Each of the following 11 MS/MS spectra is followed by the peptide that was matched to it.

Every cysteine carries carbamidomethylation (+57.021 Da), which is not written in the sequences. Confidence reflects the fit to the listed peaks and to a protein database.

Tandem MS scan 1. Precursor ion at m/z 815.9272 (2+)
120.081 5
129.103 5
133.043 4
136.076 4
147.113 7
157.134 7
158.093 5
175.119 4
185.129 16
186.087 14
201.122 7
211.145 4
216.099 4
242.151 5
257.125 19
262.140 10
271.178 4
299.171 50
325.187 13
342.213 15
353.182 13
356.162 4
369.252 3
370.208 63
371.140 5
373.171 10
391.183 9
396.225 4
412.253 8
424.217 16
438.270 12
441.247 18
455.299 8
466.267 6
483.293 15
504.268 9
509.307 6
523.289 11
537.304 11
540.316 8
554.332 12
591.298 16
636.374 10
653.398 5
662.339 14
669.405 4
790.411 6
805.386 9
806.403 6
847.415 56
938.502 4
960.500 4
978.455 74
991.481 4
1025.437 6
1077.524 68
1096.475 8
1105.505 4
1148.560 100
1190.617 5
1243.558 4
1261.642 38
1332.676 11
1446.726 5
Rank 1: IANALAVMGQASLEDK
Confidence: 0.99
Mods: none
Residues the ladder does not order: I1-A2, G9-Q10
Interpreted peaks:
  129.103 y1-18
  147.113 y1
  157.134 a2
  158.093 AN-28 internal
  185.129 b2
  186.087 AN internal
  201.122 SL internal
  257.125 ANA internal
  262.140 y2
  271.178 a3
  299.171 b3
  342.213 a4
  353.182 b4-17
  370.208 b4
  373.171 y3-18
  391.183 y3
  455.299 a5
  466.267 b5-17
  483.293 b5
  504.268 y4
  537.304 b6-17
  554.332 b6
  591.298 y5
  636.374 b7-17
  653.398 b7
  662.339 y6
  847.415 y8
  978.455 y9
  1077.524 y10
  1148.560 y11
  1261.642 y12
  1332.676 y13
  1446.726 y14

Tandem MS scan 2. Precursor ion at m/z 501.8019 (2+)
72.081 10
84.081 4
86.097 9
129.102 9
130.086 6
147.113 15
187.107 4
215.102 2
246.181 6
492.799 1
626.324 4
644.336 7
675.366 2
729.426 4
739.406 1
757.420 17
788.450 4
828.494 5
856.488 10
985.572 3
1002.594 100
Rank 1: RIAESSLVK
Confidence: 0.90
Mods: none
Residues the ladder does not order: R1-S6
Interpreted peaks:
  72.081 imm V
  84.081 imm K-17
  86.097 imm L/I
  129.102 y1-18
  130.086 y1-17
  147.113 y1
  246.181 y2
  492.799 p-18^2+
  626.324 b6-18
  644.336 b6
  729.426 a7
  739.406 b7-18
  757.420 b7
  828.494 a8
  856.488 b8
  1002.594 p

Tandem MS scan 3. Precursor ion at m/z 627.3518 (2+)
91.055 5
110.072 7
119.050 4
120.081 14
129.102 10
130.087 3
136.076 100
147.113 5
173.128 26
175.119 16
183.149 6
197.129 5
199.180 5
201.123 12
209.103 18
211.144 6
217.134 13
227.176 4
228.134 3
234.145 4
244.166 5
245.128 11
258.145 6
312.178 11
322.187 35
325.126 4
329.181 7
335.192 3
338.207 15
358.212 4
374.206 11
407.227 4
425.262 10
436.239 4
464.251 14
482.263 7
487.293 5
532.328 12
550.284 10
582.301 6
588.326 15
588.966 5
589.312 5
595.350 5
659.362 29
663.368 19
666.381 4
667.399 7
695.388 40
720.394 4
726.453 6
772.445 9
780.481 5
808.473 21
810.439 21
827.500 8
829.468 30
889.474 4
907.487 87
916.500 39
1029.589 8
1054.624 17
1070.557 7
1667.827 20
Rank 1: [Gln->pyro-Glu]-QILSGLAYLHR
Confidence: 0.99
Mods: cyclisation to pyroglutamate on the N-terminus
Residues the ladder does not order: Q1-I2
Interpreted peaks:
  110.072 imm H
  136.076 imm Y
  175.119 y1
  197.129 a2
  258.145 LSG internal
  312.178 y2
  329.181 SGLA internal
  338.207 b3
  407.227 b4-18
  425.262 y3
  464.251 b5-18
  482.263 b5
  588.326 y4
  595.350 b6
  659.362 y5
  666.381 b7
  772.445 y6
  829.468 y7
  916.500 y8
  1029.589 y9

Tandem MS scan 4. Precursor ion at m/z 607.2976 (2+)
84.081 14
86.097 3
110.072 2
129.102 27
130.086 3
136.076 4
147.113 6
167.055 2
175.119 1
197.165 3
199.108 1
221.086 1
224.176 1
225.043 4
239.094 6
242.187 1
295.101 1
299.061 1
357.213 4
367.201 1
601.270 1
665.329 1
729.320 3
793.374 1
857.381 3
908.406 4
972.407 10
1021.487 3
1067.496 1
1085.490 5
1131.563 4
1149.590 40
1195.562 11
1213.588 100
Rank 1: KLDQGASM[Oxidation]GYK
Confidence: 0.99
Mods: oxidation on M8
Residues the ladder does not order: G5-A6, S7-M8, G9-Y10
Interpreted peaks:
  84.081 imm K-17
  86.097 imm L/I
  129.102 y1-18
  130.086 y1-17
  136.076 imm Y
  147.113 y1
  224.176 b2-18
  242.187 b2
  357.213 b3
  367.201 y3
  601.270 y5
  665.329 y7-64
  729.320 y7
  857.381 y8
  908.406 y9-64
  972.407 y9
  1067.496 b10
  1085.490 y10
  1213.588 p

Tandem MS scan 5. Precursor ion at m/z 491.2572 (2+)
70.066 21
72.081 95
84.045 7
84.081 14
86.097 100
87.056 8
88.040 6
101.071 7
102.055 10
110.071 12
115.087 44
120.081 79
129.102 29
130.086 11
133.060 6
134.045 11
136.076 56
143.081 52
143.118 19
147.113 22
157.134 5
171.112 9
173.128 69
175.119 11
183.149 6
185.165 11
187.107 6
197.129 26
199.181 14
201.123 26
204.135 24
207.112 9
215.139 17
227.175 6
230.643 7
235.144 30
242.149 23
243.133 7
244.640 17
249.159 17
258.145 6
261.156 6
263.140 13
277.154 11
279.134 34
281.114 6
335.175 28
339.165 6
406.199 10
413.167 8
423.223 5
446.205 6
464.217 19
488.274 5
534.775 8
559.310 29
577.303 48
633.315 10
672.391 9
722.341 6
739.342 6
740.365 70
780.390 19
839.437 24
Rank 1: AAVYLEMGK
Confidence: 0.99
Mods: none
Residues the ladder does not order: none
Interpreted peaks:
  72.081 imm V
  84.045 imm E-18
  84.081 imm K-17
  86.097 imm L/I
  102.055 imm E
  115.087 a2
  129.102 y1-18
  130.086 y1-17
  136.076 imm Y
  143.081 b2
  143.118 AV-28 internal
  147.113 y1
  171.112 AV internal
  187.107 y2-17
  204.135 y2
  215.139 LE-28 internal
  235.144 VY-28 internal
  242.149 b3
  243.133 LE internal
  249.159 YL-28 internal
  263.140 VY internal
  277.154 YL internal
  335.175 y3
  406.199 YLE internal
  446.205 y4-18
  464.217 y4
  577.303 y5
  740.365 y6
  839.437 y7

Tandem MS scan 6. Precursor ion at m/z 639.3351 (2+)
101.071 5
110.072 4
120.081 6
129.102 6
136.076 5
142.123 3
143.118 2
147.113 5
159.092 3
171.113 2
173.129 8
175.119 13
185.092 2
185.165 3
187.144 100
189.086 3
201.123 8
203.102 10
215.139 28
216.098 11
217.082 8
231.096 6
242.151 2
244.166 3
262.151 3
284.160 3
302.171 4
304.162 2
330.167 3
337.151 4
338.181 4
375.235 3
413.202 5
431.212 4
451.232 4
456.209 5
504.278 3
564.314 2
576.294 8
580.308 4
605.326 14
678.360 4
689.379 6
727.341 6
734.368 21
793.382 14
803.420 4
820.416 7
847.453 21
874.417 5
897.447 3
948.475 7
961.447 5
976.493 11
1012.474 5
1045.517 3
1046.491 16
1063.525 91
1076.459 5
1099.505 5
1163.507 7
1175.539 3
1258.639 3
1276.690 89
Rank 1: TISELETELSR
Confidence: 0.99
Mods: none
Residues the ladder does not order: T1-I2
Interpreted peaks:
  173.129 IS-28 internal
  175.119 y1
  187.144 a2
  189.086 SE-28 internal
  201.123 IS internal
  203.102 ET-28 internal
  215.139 b2
  217.082 SE internal
  231.096 ET internal
  262.151 y2
  284.160 b3-18
  302.171 b3
  330.167 ISE internal
  375.235 y3
  413.202 b4-18
  431.212 b4
  504.278 y4
  605.326 y5
  734.368 y6
  847.453 y7
  976.493 y8
  1045.517 y9-18
  1046.491 y9-17
  1063.525 y9

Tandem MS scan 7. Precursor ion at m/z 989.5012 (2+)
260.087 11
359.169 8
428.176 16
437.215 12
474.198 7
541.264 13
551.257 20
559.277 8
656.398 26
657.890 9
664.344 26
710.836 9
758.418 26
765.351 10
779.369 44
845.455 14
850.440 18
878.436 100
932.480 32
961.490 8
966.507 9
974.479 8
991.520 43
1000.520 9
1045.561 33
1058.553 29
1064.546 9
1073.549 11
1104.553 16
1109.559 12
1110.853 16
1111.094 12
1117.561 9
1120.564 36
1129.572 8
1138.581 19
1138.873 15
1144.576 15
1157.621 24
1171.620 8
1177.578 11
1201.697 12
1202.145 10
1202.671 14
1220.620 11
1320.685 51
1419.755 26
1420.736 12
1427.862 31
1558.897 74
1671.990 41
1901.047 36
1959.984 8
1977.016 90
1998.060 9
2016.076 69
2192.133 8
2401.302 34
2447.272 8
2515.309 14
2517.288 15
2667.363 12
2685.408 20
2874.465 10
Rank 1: SGDLSVVYVCELPEILGK
Confidence: 0.90
Mods: only the fixed ones
Residues the ladder does not order: S1-D3, L4-V6, C10-L12, P13-K18
Interpreted peaks:
  260.087 b3
  541.264 b6-18
  559.277 b6
  656.398 y6
  1058.553 y9
  1157.621 y10
  1320.685 y11
  1419.755 y12

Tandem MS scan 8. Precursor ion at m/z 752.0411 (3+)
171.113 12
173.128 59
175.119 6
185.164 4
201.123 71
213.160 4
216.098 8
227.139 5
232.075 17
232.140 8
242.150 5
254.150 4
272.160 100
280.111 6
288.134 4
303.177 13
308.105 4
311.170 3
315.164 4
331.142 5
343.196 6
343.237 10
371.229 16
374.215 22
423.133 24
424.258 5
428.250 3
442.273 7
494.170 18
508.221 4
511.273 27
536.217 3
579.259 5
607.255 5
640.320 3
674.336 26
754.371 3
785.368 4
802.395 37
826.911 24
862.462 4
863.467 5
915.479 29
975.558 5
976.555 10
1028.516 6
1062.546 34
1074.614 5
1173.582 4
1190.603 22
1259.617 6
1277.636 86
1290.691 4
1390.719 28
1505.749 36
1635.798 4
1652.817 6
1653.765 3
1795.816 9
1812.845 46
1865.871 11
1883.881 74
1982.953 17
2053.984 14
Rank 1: SLAVACFDISQFIQYHAAGR
Confidence: 0.99
Mods: only the fixed ones
Residues the ladder does not order: S1-L2
Interpreted peaks:
  171.113 AV internal
  173.128 a2
  175.119 y1
  201.123 b2
  216.098 SQ internal
  232.075 AC internal
  232.140 y2
  242.150 IQ internal
  254.150 b3-18
  272.160 b3
  280.111 CF-28 internal
  303.177 y3
  308.105 CF internal
  331.142 VAC internal
  343.237 a4
  371.229 b4
  374.215 y4
  423.133 CFD internal
  424.258 b5-18
  494.170 ACFD internal
  511.273 y5
  536.217 CFDI internal
  674.336 y6
  785.368 y7-17
  802.395 y7
  826.911 y14^2+
  915.479 y8
  1062.546 y9
  1173.582 y10-17
  1190.603 y10
  1259.617 y11-18
  1277.636 y11
  1390.719 y12
  1505.749 y13
  1635.798 y14-17
  1652.817 y14
  1795.816 y15-17
  1812.845 y15
  1865.871 y16-18
  1883.881 y16
  1982.953 y17
  2053.984 y18

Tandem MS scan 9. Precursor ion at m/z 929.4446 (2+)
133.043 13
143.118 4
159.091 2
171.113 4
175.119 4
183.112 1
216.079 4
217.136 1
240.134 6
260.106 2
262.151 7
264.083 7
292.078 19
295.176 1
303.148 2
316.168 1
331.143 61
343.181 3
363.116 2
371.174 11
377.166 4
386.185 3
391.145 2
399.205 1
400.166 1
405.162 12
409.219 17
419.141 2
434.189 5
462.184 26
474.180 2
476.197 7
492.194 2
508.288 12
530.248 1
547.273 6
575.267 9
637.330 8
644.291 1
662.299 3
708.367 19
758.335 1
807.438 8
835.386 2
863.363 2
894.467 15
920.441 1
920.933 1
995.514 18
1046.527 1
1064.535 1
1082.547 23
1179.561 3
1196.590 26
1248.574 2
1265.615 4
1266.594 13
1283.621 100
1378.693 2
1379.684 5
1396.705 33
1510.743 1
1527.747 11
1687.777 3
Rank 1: AVCMISNSTSVAEVFSR
Confidence: 0.99
Mods: only the fixed ones
Residues the ladder does not order: A1-V2
Interpreted peaks:
  133.043 imm C(cam)
  143.118 a2
  171.113 b2
  175.119 y1
  260.106 VC internal
  262.151 y2
  264.083 CM-28 internal
  292.078 CM internal
  303.148 a3
  331.143 b3
  391.145 VCM internal
  405.162 CMI internal
  409.219 y3
  434.189 a4
  462.184 b4
  492.194 CMIS internal
  508.288 y4
  547.273 a5
  575.267 b5
  637.330 y5
  644.291 b6-18
  662.299 b6
  708.367 y6
  758.335 b7-18
  807.438 y7
  835.386 y15-18^2+
  894.467 y8
  920.441 p-18^2+
  920.933 p-17^2+
  995.514 y9
  1064.535 y10-18
  1082.547 y10
  1179.561 y11-17
  1196.590 y11
  1265.615 y12-18
  1266.594 y12-17
  1283.621 y12
  1378.693 y13-18
  1379.684 y13-17
  1396.705 y13
  1527.747 y14
  1687.777 y15

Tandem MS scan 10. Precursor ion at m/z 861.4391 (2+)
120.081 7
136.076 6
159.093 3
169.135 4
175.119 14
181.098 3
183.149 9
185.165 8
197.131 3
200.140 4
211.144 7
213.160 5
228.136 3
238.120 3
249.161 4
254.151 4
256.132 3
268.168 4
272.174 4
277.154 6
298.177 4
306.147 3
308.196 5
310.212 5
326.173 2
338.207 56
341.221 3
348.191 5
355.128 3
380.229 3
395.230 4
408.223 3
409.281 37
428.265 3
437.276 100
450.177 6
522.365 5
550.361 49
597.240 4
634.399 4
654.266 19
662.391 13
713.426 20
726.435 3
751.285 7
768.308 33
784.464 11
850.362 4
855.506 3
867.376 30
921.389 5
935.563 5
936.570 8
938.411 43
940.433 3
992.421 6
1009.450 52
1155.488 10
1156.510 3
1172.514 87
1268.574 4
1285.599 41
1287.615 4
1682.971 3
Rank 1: [Gln->pyro-Glu]-QILVIYAAVNGFCDR
Confidence: 0.99
Mods: cyclisation to pyroglutamate on the N-terminus
Residues the ladder does not order: Q1-L3, C13-D14
Interpreted peaks:
  120.081 imm F
  136.076 imm Y
  175.119 y1
  185.165 LV-28 internal
  197.131 a2
  213.160 LV internal
  249.161 IY-28 internal
  277.154 IY internal
  310.212 a3
  338.207 b3
  348.191 IYA internal
  409.281 a4
  437.276 b4
  450.177 y3
  522.365 a5
  550.361 b5
  597.240 y4
  654.266 y5
  713.426 b6
  751.285 y6-17
  768.308 y6
  784.464 b7
  867.376 y7
  921.389 y8-17
  938.411 y8
  992.421 y9-17
  1009.450 y9
  1155.488 y10-17
  1172.514 y10
  1268.574 y11-17
  1285.599 y11

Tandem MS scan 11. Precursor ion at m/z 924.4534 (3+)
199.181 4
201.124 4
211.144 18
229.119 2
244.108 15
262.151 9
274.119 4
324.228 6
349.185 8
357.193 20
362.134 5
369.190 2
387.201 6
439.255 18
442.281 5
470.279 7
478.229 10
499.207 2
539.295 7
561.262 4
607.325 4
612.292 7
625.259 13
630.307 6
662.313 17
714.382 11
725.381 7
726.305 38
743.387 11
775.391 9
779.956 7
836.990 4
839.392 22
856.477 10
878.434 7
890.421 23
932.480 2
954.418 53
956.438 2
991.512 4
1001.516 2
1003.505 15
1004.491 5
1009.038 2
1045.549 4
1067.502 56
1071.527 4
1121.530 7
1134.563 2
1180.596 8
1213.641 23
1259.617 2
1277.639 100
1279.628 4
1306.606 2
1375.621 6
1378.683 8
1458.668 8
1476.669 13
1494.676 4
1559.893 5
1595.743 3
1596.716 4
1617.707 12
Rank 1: WGIISWLYDDGSTPILDITM[Oxidation]ESSR
Confidence: 0.99
Mods: oxidation on M20
Residues the ladder does not order: W1-G2, S5-W6, Y8-D9, D10-G11, S23-R24
Interpreted peaks:
  201.124 IS internal
  211.144 PI internal
  229.119 LD internal
  244.108 b2
  262.151 y2
  274.119 SW internal
  324.228 PIL internal
  349.185 y3
  357.193 b3
  369.190 ISW-18 internal
  387.201 ISW internal
  439.255 PILD internal
  442.281 a4
  470.279 b4
  478.229 y4
  539.295 b5-18
  561.262 y5-64
  625.259 y5
  630.307 y11-18^2+
  662.313 y6-64
  725.381 b6-18
  726.305 y6
  743.387 b6
  775.391 y7-64
  839.392 y7
  856.477 b7
  890.421 y8-64
  954.418 y8
  1001.516 b8-18
  1003.505 y9-64
  1067.502 y9
  1134.563 b9
  1180.596 y10
  1213.641 y11-64
  1259.617 y11-18
  1277.639 y11
  1306.606 b11
  1375.621 b12-18
  1378.683 y12
  1476.669 b13-18
  1494.676 b13

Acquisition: Source organism: Arabidopsis thaliana. The protease used was trypsin. The data come from Q Exactive HF. Fragment m/z values are singly charged equivalents where a charge could be assigned, and as recorded otherwise.